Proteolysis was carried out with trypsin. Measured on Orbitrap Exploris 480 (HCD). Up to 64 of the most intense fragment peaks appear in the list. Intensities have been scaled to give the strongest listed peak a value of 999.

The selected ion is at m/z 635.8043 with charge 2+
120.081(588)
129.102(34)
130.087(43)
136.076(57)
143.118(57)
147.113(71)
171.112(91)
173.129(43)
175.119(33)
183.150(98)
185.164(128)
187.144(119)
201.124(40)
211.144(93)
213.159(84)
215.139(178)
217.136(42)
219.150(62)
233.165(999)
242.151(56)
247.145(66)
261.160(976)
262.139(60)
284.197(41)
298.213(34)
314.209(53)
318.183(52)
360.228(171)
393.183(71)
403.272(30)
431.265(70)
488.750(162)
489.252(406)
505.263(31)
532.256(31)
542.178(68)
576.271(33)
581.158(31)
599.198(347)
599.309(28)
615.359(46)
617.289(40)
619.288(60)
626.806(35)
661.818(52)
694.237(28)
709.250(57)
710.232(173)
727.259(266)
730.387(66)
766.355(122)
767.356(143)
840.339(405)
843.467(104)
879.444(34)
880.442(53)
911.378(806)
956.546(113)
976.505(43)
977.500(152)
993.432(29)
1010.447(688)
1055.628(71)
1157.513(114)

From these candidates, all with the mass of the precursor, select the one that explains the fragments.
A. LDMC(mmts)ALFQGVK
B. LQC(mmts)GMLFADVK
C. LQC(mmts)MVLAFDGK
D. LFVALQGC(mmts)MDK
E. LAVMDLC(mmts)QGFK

The peptide is LFVALQGC(mmts)MDK (D). Matching b and y ions: 4 for A, 3 for B, 3 for C, 13 for D and 3 for E.

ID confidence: 0.99
Annotation: {"120.081": "imm(F)", "129.102": "y1-H2O", "130.087": "y1-NH3", "143.118": "internal VA-CO", "147.113": "y1", "171.112": "internal VA", "219.150": "internal FV-CO", "233.165": "a2", "242.151": "internal LQ", "247.145": "internal FV", "261.160": "b2", "262.139": "y2", "284.197": "internal VAL", "318.183": "internal FVA", "360.228": "b3", "393.183": "y3", "403.272": "a4", "431.265": "b4", "542.178": "y4", "599.198": "y5", "709.250": "y6-H2O", "710.232": "y6-NH3", "727.259": "y6", "840.339": "y7", "911.378": "y8", "1010.447": "y9", "1157.513": "y10"}